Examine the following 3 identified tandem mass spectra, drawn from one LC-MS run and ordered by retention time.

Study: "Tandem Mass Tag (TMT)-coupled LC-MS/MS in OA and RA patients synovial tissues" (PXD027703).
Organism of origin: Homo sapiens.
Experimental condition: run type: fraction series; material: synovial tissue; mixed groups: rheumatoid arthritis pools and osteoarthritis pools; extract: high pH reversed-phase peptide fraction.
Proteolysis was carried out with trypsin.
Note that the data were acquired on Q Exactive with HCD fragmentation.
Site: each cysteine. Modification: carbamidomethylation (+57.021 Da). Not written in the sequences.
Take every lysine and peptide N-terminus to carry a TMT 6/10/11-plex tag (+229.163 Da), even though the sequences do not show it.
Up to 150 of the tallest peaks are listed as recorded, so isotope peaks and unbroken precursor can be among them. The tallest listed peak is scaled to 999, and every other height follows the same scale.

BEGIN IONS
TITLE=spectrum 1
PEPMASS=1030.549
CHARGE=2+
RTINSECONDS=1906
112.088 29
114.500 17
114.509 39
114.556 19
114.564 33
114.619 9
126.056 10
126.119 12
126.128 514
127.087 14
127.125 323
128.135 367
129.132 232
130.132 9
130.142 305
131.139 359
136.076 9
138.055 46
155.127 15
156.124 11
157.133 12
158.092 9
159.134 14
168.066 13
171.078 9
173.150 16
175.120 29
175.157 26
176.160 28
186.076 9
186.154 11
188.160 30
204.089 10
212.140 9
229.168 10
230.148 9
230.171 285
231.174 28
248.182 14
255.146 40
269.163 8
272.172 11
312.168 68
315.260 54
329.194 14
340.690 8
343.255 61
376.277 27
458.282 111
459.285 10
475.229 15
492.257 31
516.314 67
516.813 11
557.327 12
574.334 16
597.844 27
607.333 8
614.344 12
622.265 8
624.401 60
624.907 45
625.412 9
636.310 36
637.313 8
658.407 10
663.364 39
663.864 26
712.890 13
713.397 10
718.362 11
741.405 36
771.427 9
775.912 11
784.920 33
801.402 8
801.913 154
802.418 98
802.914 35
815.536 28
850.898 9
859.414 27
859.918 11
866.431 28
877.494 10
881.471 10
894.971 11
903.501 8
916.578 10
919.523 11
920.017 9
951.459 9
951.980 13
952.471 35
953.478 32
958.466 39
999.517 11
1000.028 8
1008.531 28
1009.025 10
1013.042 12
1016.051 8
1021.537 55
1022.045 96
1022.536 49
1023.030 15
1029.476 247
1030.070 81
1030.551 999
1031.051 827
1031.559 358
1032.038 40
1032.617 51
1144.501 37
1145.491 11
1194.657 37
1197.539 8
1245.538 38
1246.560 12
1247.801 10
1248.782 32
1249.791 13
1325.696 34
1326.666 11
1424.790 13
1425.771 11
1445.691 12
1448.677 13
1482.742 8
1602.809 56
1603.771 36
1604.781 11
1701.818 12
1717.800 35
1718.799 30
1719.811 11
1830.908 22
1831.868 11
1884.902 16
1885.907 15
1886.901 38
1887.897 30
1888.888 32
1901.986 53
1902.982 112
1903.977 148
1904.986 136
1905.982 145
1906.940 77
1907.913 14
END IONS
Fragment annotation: 1030.551: precursor²⁺; 1031.051: precursor²⁺ isotope; 126.128: reporter; 128.135: reporter; 131.139: reporter; 1031.559: precursor²⁺ 2nd isotope; 127.125: reporter; 130.142: reporter; 230.171: tag ion; 129.132: reporter; 801.913: y12²⁺; 458.282: b2; 802.418: y12²⁺ isotope; 1022.045: precursor-NH3²⁺; 312.168: y3-NH3; 343.255: b1; 1602.809: y12; 1021.537: precursor-H2O²⁺; 315.260: a1; 255.146: y2-NH3; 663.364: b7²⁺; 1245.538: y11; 1144.501: y10; 1194.657: b6; 741.405: b9²⁺; 636.310: y6; 802.914: y12²⁺ 2nd isotope; 1325.696: b7; 784.920: b10²⁺; 492.257: y4; 175.120: y1; 112.088: imm(R-NH3); 231.174: tag ion isotope; 815.536: b3; 866.431: y8; 859.414: y13²⁺; 663.864: b7²⁺ isotope; 475.229: y4-NH3; 329.194: y3; 712.890: b8²⁺; 1424.790: b8; 126.119: reporter; 718.362: y7-NH3; 859.918: y13²⁺ isotope; 775.912: b10-H2O²⁺; 272.172: y2; 894.971: b12²⁺; 459.285: b2 isotope; 713.397: b8²⁺ isotope; 916.578: b4; 158.092: y1-NH3; 136.076: imm(Y); 850.898: y13-NH3²⁺; 130.132: reporter; 637.313: y6 isotope
Leading candidate: IDKTDYMVGSYGPR - 99%
Modifications: only the fixed ones; Molecular formula: C86[13C]8H148N20[15N]2O27S; Calculated monoisotopic mass: 2059.0814 Da; Matched intensity: 70%

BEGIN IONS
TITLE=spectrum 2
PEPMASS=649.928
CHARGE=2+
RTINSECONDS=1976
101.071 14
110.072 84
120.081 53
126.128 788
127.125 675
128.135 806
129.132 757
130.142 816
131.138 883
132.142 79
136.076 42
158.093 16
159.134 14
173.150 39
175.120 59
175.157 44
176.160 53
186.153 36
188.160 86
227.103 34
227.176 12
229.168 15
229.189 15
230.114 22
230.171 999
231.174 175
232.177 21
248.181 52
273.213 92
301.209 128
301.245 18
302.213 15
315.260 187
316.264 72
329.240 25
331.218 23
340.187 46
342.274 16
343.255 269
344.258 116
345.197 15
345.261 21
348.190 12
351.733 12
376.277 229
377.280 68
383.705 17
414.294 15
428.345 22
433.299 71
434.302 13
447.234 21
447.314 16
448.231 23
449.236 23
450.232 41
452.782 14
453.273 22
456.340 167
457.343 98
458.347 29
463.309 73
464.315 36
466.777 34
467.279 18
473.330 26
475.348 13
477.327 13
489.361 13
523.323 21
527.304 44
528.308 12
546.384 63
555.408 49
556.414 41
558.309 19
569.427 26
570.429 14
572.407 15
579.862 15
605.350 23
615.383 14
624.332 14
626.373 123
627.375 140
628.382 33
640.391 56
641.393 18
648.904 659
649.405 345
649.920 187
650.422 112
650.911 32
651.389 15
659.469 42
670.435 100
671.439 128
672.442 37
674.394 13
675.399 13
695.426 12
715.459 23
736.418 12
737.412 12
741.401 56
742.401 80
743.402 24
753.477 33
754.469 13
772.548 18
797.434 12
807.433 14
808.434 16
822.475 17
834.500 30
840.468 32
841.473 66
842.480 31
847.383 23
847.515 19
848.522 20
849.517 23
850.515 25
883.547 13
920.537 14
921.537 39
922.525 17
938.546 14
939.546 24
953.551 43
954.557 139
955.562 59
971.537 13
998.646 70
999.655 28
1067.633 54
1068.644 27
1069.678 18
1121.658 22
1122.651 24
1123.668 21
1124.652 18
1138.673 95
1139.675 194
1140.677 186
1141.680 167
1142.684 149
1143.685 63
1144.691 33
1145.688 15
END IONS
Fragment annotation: 230.171: tag ion; 131.138: reporter; 130.142: reporter; 128.135: reporter; 126.128: reporter; 129.132: reporter; 127.125: reporter; 376.277: y1; 231.174: tag ion isotope; 301.209: b1; 273.213: a1; 132.142: reporter isotope; 433.299: y2; 998.646: y7; 377.280: y1 isotope; 546.384: y3; 640.391: b4; 527.304: b3; 659.469: y4; 753.477: b5; 999.655: y7 isotope; 232.177: tag ion 2nd isotope; 641.393: b4 isotope; 772.548: y5; 302.213: b1 isotope; 434.302: y2 isotope; 528.308: b3 isotope
Leading candidate: APEIIIGK - 99%
Modifications: only the fixed ones; Molecular formula: C55[13C]8H109N11[15N]2O15; Calculated monoisotopic mass: 1297.8375 Da; Matched intensity: 52%

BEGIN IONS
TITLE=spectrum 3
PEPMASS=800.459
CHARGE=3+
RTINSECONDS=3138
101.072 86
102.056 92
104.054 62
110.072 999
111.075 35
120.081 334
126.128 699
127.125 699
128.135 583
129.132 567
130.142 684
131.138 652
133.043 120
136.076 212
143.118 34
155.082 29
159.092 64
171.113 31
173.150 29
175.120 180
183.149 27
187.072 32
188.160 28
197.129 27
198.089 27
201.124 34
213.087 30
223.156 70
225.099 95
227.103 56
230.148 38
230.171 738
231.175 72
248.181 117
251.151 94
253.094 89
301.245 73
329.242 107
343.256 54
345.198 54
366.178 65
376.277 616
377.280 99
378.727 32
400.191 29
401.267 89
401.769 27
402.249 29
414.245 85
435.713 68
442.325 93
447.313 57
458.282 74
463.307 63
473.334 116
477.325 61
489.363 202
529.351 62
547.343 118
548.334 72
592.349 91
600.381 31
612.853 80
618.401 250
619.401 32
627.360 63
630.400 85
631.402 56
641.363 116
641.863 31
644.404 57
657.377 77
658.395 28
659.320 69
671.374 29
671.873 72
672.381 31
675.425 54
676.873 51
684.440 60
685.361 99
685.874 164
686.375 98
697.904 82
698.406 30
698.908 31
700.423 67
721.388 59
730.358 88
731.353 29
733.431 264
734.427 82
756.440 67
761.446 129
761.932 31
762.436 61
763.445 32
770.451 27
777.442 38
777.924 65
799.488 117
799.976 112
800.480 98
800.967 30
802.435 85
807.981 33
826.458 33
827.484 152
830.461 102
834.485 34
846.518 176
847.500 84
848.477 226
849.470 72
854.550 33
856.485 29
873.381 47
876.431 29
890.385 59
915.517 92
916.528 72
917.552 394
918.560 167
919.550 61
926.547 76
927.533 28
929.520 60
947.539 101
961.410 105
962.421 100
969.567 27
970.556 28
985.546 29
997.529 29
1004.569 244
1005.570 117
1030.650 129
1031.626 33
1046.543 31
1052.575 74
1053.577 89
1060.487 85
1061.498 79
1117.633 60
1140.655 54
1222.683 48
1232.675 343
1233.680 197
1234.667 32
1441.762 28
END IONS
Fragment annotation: 110.072: imm(H); 230.171: tag ion; 126.128: reporter; 127.125: reporter; 130.142: reporter; 131.138: reporter; 376.277: y1; 128.135: reporter; 129.132: reporter; 917.552: y6; 1232.675: b10; 733.431: y4; 618.401: y3; 1004.569: b8; 848.477: b6; 489.363: y2; 1233.680: b10 isotope; 846.518: y5; 918.560: y6 isotope; 1030.650: y7; 761.446: b5; 1005.570: b8 isotope; 329.242: b1; 830.461: b6-H2O; 947.539: b7; 685.361: b11²⁺; 377.280: y1 isotope; 225.099: internal DH-CO; 251.151: internal HL; 442.325: b2; 102.056: imm(E); 253.094: internal DH; 630.400: b4; 301.245: a1; 231.175: tag ion isotope; 223.156: internal HL-CO; 366.178: internal IDH; 104.054: imm(M); 529.351: b3; 919.550: a7; 929.520: b7-H2O; 1117.633: b9; 631.402: b4 isotope; 777.442: b13²⁺; 111.075: imm(H) isotope; 143.118: internal GI-CO; 201.124: internal IS; 619.401: y3 isotope; 600.381: y3-H2O; 171.113: internal GI
Leading candidate: VISTMSVGIDHLALDEIK - 99%
Modifications: only the fixed ones; Molecular formula: C101[13C]8H185N23[15N]2O32S; Calculated monoisotopic mass: 2398.3547 Da; Matched intensity: 63%